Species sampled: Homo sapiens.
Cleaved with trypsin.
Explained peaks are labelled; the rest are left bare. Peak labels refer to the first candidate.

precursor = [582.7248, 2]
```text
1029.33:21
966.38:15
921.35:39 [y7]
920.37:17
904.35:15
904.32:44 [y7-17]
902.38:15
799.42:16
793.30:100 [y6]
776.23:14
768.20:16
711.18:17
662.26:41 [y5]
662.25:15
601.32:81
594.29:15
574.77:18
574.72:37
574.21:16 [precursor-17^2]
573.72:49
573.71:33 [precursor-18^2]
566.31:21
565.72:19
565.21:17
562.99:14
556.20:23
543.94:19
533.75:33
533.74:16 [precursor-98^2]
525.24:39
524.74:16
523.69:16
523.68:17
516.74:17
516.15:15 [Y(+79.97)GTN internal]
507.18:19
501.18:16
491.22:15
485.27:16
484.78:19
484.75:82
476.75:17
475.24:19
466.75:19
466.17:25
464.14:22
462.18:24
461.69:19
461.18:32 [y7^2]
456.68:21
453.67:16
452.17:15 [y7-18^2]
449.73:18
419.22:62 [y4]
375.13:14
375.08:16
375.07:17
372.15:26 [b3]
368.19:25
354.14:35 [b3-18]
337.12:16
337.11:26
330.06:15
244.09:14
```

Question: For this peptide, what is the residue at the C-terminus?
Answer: Residue: lysine (K).

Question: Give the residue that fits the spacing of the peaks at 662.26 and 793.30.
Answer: Taking the difference yields 131.04, in agreement with methionine (M), residue mass 131.04.

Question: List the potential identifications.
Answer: ENQMY(+79.97)GTNK - high